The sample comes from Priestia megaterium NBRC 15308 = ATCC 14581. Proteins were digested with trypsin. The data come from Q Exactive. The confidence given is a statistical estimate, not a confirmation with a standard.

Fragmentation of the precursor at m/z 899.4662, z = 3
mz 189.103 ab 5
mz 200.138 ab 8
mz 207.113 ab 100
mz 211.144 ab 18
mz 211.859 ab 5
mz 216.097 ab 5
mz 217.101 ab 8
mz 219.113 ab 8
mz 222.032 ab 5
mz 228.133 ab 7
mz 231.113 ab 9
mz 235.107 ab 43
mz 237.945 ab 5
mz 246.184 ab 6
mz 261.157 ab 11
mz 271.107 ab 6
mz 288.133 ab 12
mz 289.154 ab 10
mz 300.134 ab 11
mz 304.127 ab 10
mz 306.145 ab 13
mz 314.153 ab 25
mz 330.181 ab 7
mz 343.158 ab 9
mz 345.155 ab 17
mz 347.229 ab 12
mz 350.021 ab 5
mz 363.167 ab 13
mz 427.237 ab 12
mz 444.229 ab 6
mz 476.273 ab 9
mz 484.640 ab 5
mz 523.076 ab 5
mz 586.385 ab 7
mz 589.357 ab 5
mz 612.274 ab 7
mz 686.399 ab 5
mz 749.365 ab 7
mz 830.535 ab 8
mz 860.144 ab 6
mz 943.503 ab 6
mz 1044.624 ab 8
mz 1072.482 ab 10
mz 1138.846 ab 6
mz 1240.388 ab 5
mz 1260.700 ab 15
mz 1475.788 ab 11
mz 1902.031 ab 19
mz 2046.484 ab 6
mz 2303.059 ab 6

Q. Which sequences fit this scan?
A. {"SFAGVDAFPICLNTTDVDKIIETVK": "confident, 99%"}

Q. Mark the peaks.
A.
a(2)	207.113
b(2)	235.107
int. PIC	314.153
y(17)	1902.031
int. PI	211.144
b(4)-H2O	345.155
y(11)	1260.700
b(3)	306.145
b(4)	363.167
y(3)	347.229
b(3)-H2O	288.133
int. PICL	427.237
y(13)	1475.788
y(4)	476.273
b(2)-H2O	217.101
y(9)	1044.624
int. FA	219.113
y(7)	830.535
int. LN-CO	200.138
int. LN	228.133
b(5)-H2O	444.229
y(2)	246.184
y(5)	589.357
int. NT	216.097

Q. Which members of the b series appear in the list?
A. b2, b3 and b4.